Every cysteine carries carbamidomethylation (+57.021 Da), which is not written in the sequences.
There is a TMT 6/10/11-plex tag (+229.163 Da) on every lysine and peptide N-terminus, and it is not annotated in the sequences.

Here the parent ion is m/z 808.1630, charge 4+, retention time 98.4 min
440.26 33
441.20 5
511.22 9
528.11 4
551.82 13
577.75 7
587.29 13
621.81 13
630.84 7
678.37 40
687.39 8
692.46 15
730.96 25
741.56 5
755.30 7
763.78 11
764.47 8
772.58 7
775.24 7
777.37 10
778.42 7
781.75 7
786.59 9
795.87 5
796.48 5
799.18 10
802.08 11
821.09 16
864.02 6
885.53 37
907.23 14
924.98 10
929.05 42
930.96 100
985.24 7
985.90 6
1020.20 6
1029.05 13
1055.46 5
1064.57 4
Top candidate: AEDFLPEAASLSENPESSKEEAPPAR - fairly confident
Molecular formula: C134[13C]8H223N33[15N]2O50; Matched intensity: 44%; Backbone bonds with an ion: 8 of 25; From protein: Bridge-like lipid transfer protein family member 3B (Bltp3b, A2RSJ4); Residues: 1048-1073; Neutral mass: 3228.623 Da
Fragment annotation: y4 = 440.26, y4 M+1 = 441.20, y5 = 511.22, b8++ = 551.82, b9++ = 587.29, b11++ = 687.39, b4 = 692.46, b12++ = 730.96, b13-H2O++ = 786.59, y13++ = 821.09, y14++ = 885.53, y15++ = 929.05, y17-H2O++ = 1020.20, y17++ = 1029.05, y18++ = 1064.57

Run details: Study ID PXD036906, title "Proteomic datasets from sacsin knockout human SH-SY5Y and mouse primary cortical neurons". Origin (species): Mus musculus. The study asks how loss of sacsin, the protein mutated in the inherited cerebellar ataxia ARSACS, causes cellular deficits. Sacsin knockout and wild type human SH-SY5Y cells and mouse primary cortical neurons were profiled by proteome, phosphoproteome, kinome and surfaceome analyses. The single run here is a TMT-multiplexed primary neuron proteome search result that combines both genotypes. Peptides were produced with trypsin as the protease. Fragmentation type: CID. Fragment masses are of low resolution, good to about 0.5 m/z.